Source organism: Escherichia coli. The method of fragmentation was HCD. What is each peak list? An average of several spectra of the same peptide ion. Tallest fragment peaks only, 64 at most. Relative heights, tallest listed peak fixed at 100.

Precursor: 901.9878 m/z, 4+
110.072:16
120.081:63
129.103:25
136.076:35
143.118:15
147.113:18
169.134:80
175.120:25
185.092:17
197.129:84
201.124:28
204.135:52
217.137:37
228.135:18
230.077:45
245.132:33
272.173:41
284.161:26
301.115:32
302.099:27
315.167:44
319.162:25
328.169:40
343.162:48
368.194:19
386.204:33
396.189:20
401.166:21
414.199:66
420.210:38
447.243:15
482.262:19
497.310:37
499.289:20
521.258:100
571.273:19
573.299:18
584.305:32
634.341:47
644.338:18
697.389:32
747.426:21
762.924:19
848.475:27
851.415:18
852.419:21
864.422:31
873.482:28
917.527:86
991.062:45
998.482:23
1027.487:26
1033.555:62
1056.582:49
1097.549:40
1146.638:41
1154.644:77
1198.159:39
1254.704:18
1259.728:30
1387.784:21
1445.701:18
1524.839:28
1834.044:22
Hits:
1. GGDIALGIGDEVLSPVMFPVLHQLLGQTLITTDGK [0.99]
PTMs: none
Formula: C162H266N40O50S
Theoretical neutral mass: 3603.9222 Da
Bond coverage: 26 of 34
Taxon: Escherichia coli
Stretches of unproven order: L6-G7, G9-E11, P15-V16, P19-L21, G26-Q27
Fragment matches: 147.113: y1 | 204.135: y2 | 319.162: y3 | 420.210: y4 | 521.258: y5 | 634.341: y6 | 747.426: y7 | 848.475: y8 | 1033.555: y10 | 1146.638: y11 | 1259.728: y12 | 1387.784: y13 | 1524.839: y14 | 762.924: y14^2 | 1834.044: y17 | 917.527: y17^2 | 991.062: y18^2 | 1056.582: y19^2 | 1154.644: y21^2 | 1198.159: y22^2 | 1254.704: y23^2 | 873.482: y33^4 | 230.077: b3 | 343.162: b4 | 414.199: b5 | 584.305: b7 | 697.389: b8 | 998.482: b11 | 1097.549: b12 | 129.103: y1-H2O | 396.189: b5-H2O | 315.167: a4 | 386.204: a5 | 169.134: internal PV-CO | 185.092: internal SP | 197.129: internal PV | 201.124: internal LS | 217.137: internal FP-CO | 228.135: internal GIG | 245.132: internal FP | 284.161: internal SPV | 302.099: internal GDE | 328.169: internal PVM | 401.166: internal GDEV | 110.072: imm H | 120.081: imm F